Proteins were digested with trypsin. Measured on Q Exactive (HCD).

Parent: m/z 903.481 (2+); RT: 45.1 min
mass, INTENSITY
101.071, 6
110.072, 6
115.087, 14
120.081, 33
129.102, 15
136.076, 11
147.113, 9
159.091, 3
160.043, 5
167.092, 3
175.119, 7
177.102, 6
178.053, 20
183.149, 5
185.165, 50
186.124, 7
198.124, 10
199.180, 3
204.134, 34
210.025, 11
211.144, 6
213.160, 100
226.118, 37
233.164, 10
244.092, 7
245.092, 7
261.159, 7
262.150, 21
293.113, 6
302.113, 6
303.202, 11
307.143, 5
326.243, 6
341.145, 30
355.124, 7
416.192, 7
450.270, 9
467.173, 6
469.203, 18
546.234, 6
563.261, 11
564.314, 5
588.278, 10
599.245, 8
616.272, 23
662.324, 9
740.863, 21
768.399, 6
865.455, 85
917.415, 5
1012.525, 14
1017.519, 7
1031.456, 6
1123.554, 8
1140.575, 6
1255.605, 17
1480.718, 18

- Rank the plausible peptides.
  VLIPQDQFPGFNFVGK
Probability: 99%

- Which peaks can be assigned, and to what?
  213.160 b2+, 865.455 y8+, 185.165 a2+, 226.118 int. PQ, 204.134 y2+, 120.081 F immonium, 341.145 int. PQD, 616.272 int. PQDQF, 740.863 y13++, 1480.718 y13+, 469.203 int. PQDQ, 1255.605 y11+, 129.102 y1-H2O+, 1012.525 y9+, 563.261 int. PGFNF, 303.202 y3+, 198.124 int. PQ-CO, 662.324 int. PGFNFV, 450.270 y4+, 147.113 y1+, 1123.554 y10-NH3+, 186.124 y2-H2O+, 416.192 int. PGFN, 244.092 int. QD, 1140.575 y10+, 101.071 Q immonium, 211.144 int. IP, 768.399 y7+, 326.243 b3+, 564.314 y5+, 183.149 int. IP-CO

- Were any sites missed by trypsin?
  Count: 0.